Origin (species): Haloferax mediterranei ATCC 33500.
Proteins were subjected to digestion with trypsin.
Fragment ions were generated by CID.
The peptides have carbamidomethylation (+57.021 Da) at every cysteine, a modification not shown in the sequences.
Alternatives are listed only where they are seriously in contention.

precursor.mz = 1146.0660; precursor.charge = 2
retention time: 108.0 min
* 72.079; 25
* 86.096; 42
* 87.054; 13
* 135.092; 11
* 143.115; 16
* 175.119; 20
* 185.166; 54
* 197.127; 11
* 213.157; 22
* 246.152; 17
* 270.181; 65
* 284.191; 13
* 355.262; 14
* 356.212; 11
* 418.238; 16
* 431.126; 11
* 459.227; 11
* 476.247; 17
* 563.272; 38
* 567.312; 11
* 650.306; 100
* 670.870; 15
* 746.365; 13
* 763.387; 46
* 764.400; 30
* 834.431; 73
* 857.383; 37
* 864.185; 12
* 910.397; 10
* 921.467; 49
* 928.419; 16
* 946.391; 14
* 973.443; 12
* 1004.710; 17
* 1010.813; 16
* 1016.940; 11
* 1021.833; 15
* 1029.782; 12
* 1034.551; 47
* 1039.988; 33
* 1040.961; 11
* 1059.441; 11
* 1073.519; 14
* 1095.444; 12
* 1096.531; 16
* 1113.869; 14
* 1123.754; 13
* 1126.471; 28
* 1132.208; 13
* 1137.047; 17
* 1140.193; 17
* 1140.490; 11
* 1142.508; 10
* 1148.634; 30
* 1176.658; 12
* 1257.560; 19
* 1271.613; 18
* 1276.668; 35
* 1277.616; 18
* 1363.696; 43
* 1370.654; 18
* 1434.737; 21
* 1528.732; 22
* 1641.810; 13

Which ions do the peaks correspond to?
175.119 y1 +R | 246.152 y2 +A | 476.247 y4 +ET | 563.272 y5 +S | 650.306 y6 +S | 763.387 y7 +L | 834.431 y8 +A | 921.467 y9 +S | 1034.551 y10 +L | 1276.668 y12 +EL | 1363.696 y13 +S | 1434.737 y14 +A | 1039.988 y20^2+ | 1096.531 y21^2+ +I | 213.157 b2 +VI | 270.181 b3 +G | 857.383 b8 | 928.419 b9 +A | 1257.560 b12 +SEL | 1370.654 b13 +L | 1528.732 b15 +SA | 1641.810 b16 +L | 459.227 y4-NH3 | 746.365 y7-NH3 | 910.397 b9-H2O | 1126.471 b11-H2O | 185.166 a2 | 1137.047 prec-H2O^2+ | 72.079 imm(V) | 86.096 imm(L/I)

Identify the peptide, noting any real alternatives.
VIGLDDDEASELLSALSSETAR (99%)